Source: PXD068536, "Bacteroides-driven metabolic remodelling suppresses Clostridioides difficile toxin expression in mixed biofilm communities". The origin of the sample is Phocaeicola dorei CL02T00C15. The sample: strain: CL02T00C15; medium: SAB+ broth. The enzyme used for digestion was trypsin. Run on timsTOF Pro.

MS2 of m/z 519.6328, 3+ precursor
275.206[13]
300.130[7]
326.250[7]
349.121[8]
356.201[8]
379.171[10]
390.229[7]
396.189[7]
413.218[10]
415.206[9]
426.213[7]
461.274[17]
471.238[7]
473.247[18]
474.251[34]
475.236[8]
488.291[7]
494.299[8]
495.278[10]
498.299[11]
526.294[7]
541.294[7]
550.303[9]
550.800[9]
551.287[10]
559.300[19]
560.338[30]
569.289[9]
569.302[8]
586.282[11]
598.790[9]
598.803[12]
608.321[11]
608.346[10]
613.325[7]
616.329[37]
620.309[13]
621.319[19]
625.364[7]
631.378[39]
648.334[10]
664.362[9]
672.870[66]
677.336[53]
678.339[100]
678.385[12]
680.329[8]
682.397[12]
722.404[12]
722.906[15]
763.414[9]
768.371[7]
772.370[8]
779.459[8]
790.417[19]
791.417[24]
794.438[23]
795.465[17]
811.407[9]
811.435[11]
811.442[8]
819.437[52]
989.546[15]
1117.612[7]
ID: IVINQGLGMAVADKK
ID confidence: high
Alternative assignments: nothing close
Chemical formula: C68H121N19O20S
Intensity explained: 41%
Bond coverage: 13 of 14
From protein: Large ribosomal subunit protein uL5 (rplE, A0AA95KTX3)
Residues: 37-51
Measured neutral mass: 1555.877 Da
Order not fixed by the main ion series: none
Explained peaks:
275.21	y2
300.13	int. NQG
326.25	b3
390.23	y3
461.27	y4
495.28	y10++
550.30	y11-H2O++
550.80	y11-NH3++
559.30	y11++
560.34	y5
608.35	b6-NH3
616.33	y12++
625.36	b6
631.38	y6
664.36	y13-NH3++
672.87	y13++
722.40	y14++
722.91	y14++ isotope
795.47	b8
819.44	y8
989.55	y10
1117.61	y11